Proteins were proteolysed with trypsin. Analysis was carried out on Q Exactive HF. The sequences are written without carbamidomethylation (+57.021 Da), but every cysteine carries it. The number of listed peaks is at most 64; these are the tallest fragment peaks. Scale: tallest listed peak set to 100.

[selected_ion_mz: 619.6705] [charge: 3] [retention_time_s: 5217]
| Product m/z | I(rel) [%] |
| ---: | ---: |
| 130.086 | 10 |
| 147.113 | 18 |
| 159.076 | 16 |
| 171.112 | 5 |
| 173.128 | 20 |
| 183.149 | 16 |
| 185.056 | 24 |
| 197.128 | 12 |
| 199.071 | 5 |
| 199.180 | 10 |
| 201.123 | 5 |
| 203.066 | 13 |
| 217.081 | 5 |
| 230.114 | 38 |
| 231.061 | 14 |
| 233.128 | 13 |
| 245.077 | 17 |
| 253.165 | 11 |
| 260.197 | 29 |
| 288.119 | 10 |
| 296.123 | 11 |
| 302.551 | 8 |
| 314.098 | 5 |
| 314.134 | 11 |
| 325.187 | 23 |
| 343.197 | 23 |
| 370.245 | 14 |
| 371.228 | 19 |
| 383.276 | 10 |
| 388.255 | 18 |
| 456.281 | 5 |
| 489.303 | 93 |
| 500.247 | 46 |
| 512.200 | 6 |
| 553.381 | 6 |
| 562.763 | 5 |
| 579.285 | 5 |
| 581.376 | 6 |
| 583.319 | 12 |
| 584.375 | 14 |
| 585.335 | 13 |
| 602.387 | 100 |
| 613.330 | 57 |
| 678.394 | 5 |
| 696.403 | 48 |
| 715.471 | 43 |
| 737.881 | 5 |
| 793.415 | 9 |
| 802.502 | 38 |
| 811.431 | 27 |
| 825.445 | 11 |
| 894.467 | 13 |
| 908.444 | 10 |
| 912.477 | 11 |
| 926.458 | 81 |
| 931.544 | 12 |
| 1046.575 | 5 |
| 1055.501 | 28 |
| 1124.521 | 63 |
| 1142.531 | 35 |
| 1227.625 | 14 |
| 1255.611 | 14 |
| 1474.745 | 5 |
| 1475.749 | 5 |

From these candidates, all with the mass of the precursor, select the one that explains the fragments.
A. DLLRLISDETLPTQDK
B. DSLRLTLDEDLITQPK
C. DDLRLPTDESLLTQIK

Answer C: DDLRLPTDESLLTQIK. Matched b and y ions: 1 for A, 3 for B and 17 for C.

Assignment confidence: 99%
Fragment ions: [(602.39, "y5"), (489.30, "y4"), (926.46, "b8"), (1124.52, "b10-H2O"), (613.33, "b5"), (500.25, "b4"), (715.47, "y6"), (802.50, "y7"), (230.11, "internal TQ"), (1142.53, "b10"), (260.20, "y2"), (1055.50, "b9"), (811.43, "b7"), (325.19, "internal LTQ-H2O"), (343.20, "internal LTQ"), (173.13, "internal SL-CO"), (371.23, "y3-NH3"), (147.11, "y1"), (388.26, "y3"), (245.08, "internal DE"), (370.25, "y3-H2O"), (584.38, "y5-H2O"), (1227.63, "a11"), (1255.61, "b11"), (231.06, "b2"), (203.07, "a2"), (585.34, "a5"), (931.54, "y8"), (314.13, "internal PTD"), (296.12, "internal PTD-H2O"), (908.44, "b8-H2O"), (383.28, "internal LRL"), (130.09, "y1-NH3"), (793.42, "b7-H2O"), (456.28, "internal LLTQ"), (217.08, "internal TD"), (1046.58, "y9"), (201.12, "internal SL"), (199.07, "internal TD-H2O"), (562.76, "b10-H2O++")]